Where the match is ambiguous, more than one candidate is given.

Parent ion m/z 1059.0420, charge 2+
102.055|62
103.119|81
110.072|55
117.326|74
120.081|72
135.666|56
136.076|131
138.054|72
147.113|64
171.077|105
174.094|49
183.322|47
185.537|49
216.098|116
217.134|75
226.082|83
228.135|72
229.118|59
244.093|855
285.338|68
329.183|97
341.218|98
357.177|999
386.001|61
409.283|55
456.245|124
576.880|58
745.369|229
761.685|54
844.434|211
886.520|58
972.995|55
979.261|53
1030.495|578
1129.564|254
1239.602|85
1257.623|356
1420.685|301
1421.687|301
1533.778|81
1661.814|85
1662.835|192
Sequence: NELVQLYQVGEVRPFYY
Conf.: very high
Next best: none found
PTMs: none; Molecular formula: C100H145N23O28; Theoretical neutral mass: 2116.0629 Da; Mass error: +3.1 ppm; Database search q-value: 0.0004; Species: Homo sapiens; Measured neutral mass: 2116.069 Da
Labelled peaks:
102.055,imm(E)
120.081,imm(F)
136.076,imm(Y)
216.098,a2
226.082,b2-18
228.135,int(VQ)
229.118,int(EV)
244.093,b2
329.183,a3
341.218,int(LVQ)
357.177,b3
456.245,b4
745.369,y5
844.434,y6
1030.495,y8
1129.564,y9
1239.602,y10-18
1257.623,y10
1420.685,y11
1421.687,y11 13C
1533.778,y12
1661.814,y13

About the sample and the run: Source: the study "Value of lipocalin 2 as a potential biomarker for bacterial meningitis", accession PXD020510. Organism of origin: Homo sapiens. Experimental condition: material: cerebrospinal fluid. Proteins were proteolysed with trypsin. These spectra were measured on Q Exactive HF.